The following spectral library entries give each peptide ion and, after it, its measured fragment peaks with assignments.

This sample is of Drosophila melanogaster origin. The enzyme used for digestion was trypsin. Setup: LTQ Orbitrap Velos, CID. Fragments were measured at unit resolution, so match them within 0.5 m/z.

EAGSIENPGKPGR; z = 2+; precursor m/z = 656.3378
283.24 10
309.25 8
312.32 5
327.37 7
329.30 69 "y3"
330.33 9
394.25 10
397.34 5
412.38 5
422.27 14
440.32 7
457.38 9 "y4"
484.53 5
514.20 8 "y5"
527.66 7
556.45 35 "y11(2+)"
561.77 6
569.24 8 "b6-H2O"
572.25 6
582.50 10
584.15 5
587.42 8 "b6"
590.73 7
591.95 16 "y12(2+)"
593.12 7
598.46 10
602.23 8
603.11 6
606.21 7
611.36 100 "y6"
612.38 25 "y6 13C"
613.59 8
614.48 8
615.61 10
616.41 10
617.18 7
620.11 11
621.08 14
622.80 13
624.26 6
625.30 10
626.30 5
628.69 7
629.75 6
665.28 6
666.33 6
683.30 7 "b7-H2O"
684.33 6
692.75 6
701.26 9 "b7"
708.35 11 "y7-NH3"
725.44 59 "y7"
726.46 17 "y7 13C"
744.16 6
836.51 6 "y8-H2O"
837.40 15 "b9-H2O or y8-NH3"
838.56 6
854.46 58 "y8"
855.51 20
856.48 6
967.49 8 "y9"
968.45 6 "y9 13C"
983.42 13 "b10"
984.44 5 "b10 13C"
Probability: 99%

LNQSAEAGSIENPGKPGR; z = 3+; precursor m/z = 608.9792
228.22 4 "b2"
249.17 4
306.28 5
329.37 8 "y3"
377.23 4
379.33 6
391.38 5
462.41 9
479.34 3
484.50 4
490.34 6
492.31 6
521.52 4
525.60 4
527.47 28
528.33 5
532.63 7
533.41 10 "y16(3+)"
545.42 4
548.59 4
549.40 3
554.01 8
555.08 4
556.42 44 "y11(2+)"
557.80 5
558.83 3
559.84 13
563.37 20
564.27 7
565.48 7
567.37 6
571.41 10 "y17(3+)"
572.70 4
573.77 6
576.38 14
577.51 12
581.20 6
611.43 4 "y6"
647.48 7
656.55 40 "y13(2+) or b13(2+)"
692.06 56 "y14(2+)"
693.14 7
725.47 4 "y7"
726.56 8 "y15-H2O(2+)"
735.59 100 "y15(2+)"
736.37 6
790.77 21
791.40 10
798.61 10
799.59 80 "y16(2+)"
800.45 4
839.55 6
853.22 4
854.16 7
856.69 18 "y17(2+)"
862.04 10
892.46 5
949.41 9
950.42 4
967.43 23 "y9"
968.40 10 "y9 13C"
1029.54 10
1030.52 11
1031.53 5
Probability: 99%

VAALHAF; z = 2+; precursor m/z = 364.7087
143.10 11 "a2"
171.14 21 "b2"
185.15 3
187.22 3
197.12 3
213.19 4
215.24 4
216.17 2
237.17 2
242.19 2 "b3"
259.27 2
264.31 2
265.30 3
268.22 2
274.24 2
278.30 2
282.32 2
289.18 1
290.28 2
291.21 2
293.41 2
302.26 2
304.36 2
310.61 2
313.37 2
315.28 2
318.20 2
319.16 2
320.22 3
322.38 2
323.63 6
324.36 9
328.33 2
329.39 3
330.27 2
336.30 5
337.26 4
374.30 3 "y3"
383.40 12
393.35 3
429.19 2
430.97 4
438.14 44
438.83 12
439.97 29
440.82 2
443.27 2
444.26 2
479.50 2
480.40 2
484.46 2
487.20 7 "y4"
488.82 34
489.72 3
492.29 3 "b5"
493.77 28
494.73 1
496.41 3
501.37 2
558.25 100 "y5"
559.22 5 "y5 13C"
563.30 3 "b6"
629.31 29 "y6"
630.32 3 "y6 13C"
Probability: 99%